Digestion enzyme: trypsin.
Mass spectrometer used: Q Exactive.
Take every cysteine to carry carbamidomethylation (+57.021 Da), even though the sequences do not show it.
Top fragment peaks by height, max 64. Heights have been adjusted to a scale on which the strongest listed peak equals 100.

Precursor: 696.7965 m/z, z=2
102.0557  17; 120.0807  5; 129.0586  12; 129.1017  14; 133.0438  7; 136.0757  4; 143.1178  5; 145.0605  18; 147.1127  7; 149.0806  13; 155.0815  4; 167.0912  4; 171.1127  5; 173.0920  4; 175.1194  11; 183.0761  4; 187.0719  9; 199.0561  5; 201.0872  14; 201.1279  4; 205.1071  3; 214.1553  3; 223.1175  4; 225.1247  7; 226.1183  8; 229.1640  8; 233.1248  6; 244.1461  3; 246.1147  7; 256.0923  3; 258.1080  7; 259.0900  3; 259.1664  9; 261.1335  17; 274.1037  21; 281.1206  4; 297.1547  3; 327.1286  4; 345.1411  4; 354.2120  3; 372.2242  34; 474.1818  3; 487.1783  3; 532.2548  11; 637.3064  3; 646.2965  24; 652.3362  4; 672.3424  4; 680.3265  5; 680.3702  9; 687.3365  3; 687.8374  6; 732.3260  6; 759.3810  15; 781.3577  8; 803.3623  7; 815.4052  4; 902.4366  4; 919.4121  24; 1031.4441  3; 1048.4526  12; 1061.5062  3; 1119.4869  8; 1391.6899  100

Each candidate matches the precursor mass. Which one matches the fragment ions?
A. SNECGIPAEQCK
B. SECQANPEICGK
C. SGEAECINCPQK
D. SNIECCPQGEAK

The answer is C, SGEAECINCPQK. Matched b and y ion counts: 3 for A, 1 for B, 12 for C and 1 for D.

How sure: very strong
Peak assignments: imm(E) = 102.06 | y1-H2O = 129.10 | imm(C(cam)) = 133.04 | b2 = 145.06 | y1 = 147.11 | b3-H2O = 256.09 | internal GEA = 258.11 | b3 = 274.10 | b4-H2O = 327.13 | b4 = 345.14 | y3-H2O = 354.21 | y3 = 372.22 | b5 = 474.18 | y4 = 532.25 | y5 = 646.30 | y6 = 759.38 | y7 = 919.41 | y8 = 1048.45 | y9 = 1119.49